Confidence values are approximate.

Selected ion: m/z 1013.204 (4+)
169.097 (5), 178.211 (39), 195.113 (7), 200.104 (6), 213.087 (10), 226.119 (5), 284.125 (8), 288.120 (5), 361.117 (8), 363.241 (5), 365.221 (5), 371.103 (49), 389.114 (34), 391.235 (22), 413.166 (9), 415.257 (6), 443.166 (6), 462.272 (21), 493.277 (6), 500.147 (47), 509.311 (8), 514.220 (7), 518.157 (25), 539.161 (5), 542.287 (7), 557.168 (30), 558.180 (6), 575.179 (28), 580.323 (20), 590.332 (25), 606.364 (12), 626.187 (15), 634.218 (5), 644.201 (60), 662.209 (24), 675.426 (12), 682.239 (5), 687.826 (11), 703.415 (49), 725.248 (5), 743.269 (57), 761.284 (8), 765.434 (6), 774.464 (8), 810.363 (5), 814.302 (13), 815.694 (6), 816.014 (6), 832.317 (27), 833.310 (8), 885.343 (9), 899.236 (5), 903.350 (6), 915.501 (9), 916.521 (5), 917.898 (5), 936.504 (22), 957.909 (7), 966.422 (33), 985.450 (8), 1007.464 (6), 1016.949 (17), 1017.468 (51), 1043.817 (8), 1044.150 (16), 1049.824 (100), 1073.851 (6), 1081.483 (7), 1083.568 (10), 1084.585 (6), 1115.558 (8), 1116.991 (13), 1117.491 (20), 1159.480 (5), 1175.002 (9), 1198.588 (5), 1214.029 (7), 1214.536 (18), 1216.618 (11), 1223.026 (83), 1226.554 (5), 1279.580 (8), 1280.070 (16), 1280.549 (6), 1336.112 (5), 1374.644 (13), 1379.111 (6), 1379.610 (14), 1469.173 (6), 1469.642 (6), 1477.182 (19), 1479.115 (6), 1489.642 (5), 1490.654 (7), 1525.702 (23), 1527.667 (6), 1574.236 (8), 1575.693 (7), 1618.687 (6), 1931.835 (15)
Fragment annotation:
mz,ion
580.323,y5+
765.434,y7+
936.504,y9+
1083.568,y10+
542.287,y10++
1374.644,y12+
687.826,y12++
1618.687,y14+
917.898,y16++
1931.835,y17+
966.422,y17++
1016.949,y18++
1081.483,y19++
1116.991,y20++
1223.026,y22++
815.694,y22+++
1279.580,y23++
1379.111,y25++
1477.182,y27++
1525.702,y28++
1017.468,y28+++
1574.236,y29++
1049.824,y29+++
389.114,b4+
518.157,b5+
575.179,b6+
662.209,b7+
761.284,b8+
832.317,b9+
903.350,b10+
957.909,y17-NH3++
1214.029,y22-H2O++
1214.536,y22-NH3++
371.103,b4-H2O+
500.147,b5-H2O+
557.168,b6-H2O+
644.201,b7-H2O+
743.269,b8-H2O+
814.302,b9-H2O+
885.343,b10-H2O+
361.117,a4+
634.218,a7+
169.097,internal AP
195.113,internal PP
200.104,internal AQ
213.087,internal PD
284.125,internal PDA
288.120,internal GTE
365.221,internal PPVA
391.235,internal PPPV
413.166,internal PDAE
462.272,internal PPPVA
493.277,internal PPVAQ
509.311,internal PVAQL
514.220,internal PDAET
590.332,internal PPPVAQ
606.364,internal PPVAQL
1117.491,y20++ M+1
1379.610,y25++ M+1
Rank 1: C[+39.9949]SGTEGSVAAPPPVAQLPDAETPSEEDC[+57.0215]MFGNGKGYRGK
How sure: 70%
Precursor neutral mass: 4048.787 Da

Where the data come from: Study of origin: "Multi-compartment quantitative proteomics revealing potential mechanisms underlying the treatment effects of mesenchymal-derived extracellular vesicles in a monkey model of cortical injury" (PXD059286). The sample analysed here came from Macaca mulatta. The sample: material: depleted plasma; health: cortical injury of primary motor cortex; time: 14 days after injury (before second infusion). Cleaved with trypsin. Instrument: Orbitrap Fusion Lumos; fragmentation: HCD.